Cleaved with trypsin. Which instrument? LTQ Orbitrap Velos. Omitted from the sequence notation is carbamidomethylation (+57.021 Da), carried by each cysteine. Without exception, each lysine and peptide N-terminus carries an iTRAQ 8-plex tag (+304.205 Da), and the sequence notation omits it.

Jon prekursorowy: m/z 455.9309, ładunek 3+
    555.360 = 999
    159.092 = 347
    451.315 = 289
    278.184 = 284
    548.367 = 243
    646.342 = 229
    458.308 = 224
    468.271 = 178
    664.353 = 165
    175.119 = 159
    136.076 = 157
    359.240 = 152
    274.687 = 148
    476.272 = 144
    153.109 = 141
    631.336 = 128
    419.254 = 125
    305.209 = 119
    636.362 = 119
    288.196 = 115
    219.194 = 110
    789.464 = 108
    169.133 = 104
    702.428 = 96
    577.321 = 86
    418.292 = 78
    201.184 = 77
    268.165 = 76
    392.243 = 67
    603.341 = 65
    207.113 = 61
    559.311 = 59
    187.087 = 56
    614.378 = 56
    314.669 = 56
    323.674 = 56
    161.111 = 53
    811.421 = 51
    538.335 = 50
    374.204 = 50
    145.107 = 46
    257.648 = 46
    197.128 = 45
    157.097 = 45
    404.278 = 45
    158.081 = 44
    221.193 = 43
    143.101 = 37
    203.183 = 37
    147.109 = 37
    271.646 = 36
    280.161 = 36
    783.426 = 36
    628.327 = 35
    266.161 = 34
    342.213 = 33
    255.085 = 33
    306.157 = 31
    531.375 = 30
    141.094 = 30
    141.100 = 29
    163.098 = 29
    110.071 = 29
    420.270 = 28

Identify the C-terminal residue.
The residue is arginine (R).

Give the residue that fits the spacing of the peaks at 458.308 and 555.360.
The match is proline (P): gap 97.052, residue mass 97.053.

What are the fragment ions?
175.119 [y1 +R], 359.240 [y3 +AL], 458.308 [y4 +V], 555.360 [y5 +P], 278.184 [y5(2+)], 702.428 [y6 +F], 789.464 [y7 +S], 419.254 [b1 +N], 476.272 [b2 +G], 577.321 [b3 +T], 664.353 [b4 +S], 811.421 [b5 +F], 342.213 [y3-17], 538.335 [y5-17], 559.311 [b3-18], 646.342 [b4-18], 636.362 [a4], 783.426 [a5], 169.133 [int(PV-28)], 197.128 [int(PV)], 268.165 [int(PVA)]

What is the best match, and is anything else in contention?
{"NGTSFPVALR": "99%"}

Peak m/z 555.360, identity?
That's y5 at m/z 555.360, in other words the last 5 residues (PVALR), charge 1+.

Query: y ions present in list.
y1, y3, y4, y5, y6 and y7.

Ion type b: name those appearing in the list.
b1, b2, b3, b4 and b5.